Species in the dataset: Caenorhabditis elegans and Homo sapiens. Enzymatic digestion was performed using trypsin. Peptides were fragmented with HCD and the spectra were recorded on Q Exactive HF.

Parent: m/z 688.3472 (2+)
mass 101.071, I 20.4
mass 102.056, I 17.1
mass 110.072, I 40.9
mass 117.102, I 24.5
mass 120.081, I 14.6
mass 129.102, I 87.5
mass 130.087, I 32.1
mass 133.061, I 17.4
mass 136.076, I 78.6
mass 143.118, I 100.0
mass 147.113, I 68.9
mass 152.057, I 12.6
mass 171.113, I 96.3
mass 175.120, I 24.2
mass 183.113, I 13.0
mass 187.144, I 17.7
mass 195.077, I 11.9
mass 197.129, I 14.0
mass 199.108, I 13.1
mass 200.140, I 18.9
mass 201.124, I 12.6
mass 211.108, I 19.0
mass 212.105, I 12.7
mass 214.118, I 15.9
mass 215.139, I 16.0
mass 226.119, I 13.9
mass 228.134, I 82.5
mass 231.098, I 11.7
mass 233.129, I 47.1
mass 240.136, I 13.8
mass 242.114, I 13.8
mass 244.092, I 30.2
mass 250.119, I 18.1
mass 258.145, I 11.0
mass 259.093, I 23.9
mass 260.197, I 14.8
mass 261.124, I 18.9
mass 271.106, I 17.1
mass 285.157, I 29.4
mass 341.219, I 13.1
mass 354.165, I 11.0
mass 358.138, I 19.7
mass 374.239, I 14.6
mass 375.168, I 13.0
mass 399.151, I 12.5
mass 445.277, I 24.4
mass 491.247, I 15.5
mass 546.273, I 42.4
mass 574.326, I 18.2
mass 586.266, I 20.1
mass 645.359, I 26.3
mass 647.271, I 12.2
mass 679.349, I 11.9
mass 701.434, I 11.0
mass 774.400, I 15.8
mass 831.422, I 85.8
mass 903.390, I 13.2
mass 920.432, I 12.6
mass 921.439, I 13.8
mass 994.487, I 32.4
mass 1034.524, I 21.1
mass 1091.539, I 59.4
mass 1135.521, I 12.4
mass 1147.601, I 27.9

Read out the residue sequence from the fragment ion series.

Taking the precursor at m/z 688.3472 with its charge of 2+, we get a neutral mass of 1374.680 Da.

y series, read from the C-terminus, starting from water plus a proton (19.018):
y1 147.113: +128.095 = K
y2 260.197: +113.084 = L/I
y3 374.239: +114.042 = N
y4 445.277: +71.038 = A
y5 574.326: +129.049 = E
y6 645.359: +71.033 = A
y7 774.400: +129.041 = E
y8 831.422: +57.022 = G
y9 994.487: +163.065 = Y
y10 1091.539: +97.052 = P
Step from the final y ion to the whole peptide (MH+): 284.15 = possibly Q + R (order not shown)

b ions in order from the N-terminus, measured from a proton (1.007):
b2 171.113: +170.106 = possibly A + V, or G + L/I (order not shown)
b3 285.157: +114.044 = N

Partial sequence: [170.106 Da]NPYGEAEANLK. Any L could be I.

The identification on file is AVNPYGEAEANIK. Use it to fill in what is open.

170.106: AV, 170.106 by calculation
Peptide mass: 1374.678 Da (calculated).

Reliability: secure, 99%
Peak identities: 102.056 immonium E; 129.102 y1-H2O; 130.087 y1-NH3; 136.076 immonium Y; 143.118 a2; 147.113 y1; 171.113 b2; 200.140 internal NI-CO; 212.105 internal NP; 214.118 internal VN; 228.134 internal NI; 233.129 internal PY-CO; 260.197 y2; 261.124 internal PY; 285.157 b3; 374.239 y3; 375.168 internal NPY; 445.277 y4; 546.273 y10^2+; 574.326 y5; 645.359 y6; 647.271 internal PYGEAE; 679.349 p-H2O^2+; 774.400 y7; 831.422 y8; 994.487 y9; 1091.539 y10